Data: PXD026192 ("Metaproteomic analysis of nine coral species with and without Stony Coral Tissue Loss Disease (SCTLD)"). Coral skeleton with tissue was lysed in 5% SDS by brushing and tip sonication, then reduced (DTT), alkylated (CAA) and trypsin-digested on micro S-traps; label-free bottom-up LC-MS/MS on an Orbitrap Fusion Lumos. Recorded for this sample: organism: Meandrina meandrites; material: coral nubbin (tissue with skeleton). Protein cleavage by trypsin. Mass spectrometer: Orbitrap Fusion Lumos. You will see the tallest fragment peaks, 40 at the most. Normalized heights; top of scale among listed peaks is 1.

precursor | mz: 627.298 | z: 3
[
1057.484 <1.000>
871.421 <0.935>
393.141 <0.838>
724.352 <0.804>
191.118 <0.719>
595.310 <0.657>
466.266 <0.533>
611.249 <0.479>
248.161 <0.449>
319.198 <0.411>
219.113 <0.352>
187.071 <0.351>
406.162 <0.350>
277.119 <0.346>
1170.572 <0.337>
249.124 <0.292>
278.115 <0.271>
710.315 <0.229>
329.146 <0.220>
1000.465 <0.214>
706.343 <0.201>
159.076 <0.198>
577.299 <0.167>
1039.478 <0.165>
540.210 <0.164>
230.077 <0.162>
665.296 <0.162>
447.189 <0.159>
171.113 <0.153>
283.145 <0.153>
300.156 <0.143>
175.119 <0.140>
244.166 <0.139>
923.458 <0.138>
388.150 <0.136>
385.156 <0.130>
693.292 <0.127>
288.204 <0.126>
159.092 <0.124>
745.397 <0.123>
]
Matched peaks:
- y2 +TK, 248.161
- y3 +A, 319.198
- y4 +F, 466.266
- y5 +E, 595.310
- y6 +E, 724.352
- y7 +F, 871.421
- y8 +E, 1000.465
- y9 +G, 1057.484
- y10 +L, 1170.572
- b2 +AF, 219.113
- b5 +YND, 611.249
- b6 +V, 710.315
- y5-H2O, 577.299
- y6-H2O, 706.343
- y9-H2O, 1039.478
- b6-NH3, 693.292
- a2, 191.118
- internal GE-CO, 159.076
- internal LG, 171.113
- internal GE, 187.071
- internal ND, 230.077
- internal EF-CO, 249.124
- internal EF, 277.119
- internal YN, 278.115
- internal LGE, 300.156
- internal NDV, 329.146
- internal EFE-H2O, 388.150
- internal YND, 393.141
- internal EFE, 406.162
- internal FYND, 540.210
Candidates:
1) AFYNDVLGEFEEFATK (99%)
PTMs: none | Elemental formula: C88H122N18O28 | Theoretical neutral mass: 1878.8676 Da | Explained intensity: 89% | Backbone bonds with an ion: 11 of 15 | Precursor neutral mass: 1878.872 Da | Order not shown by the fragments: A1-F2, Y3-D5, T15-K16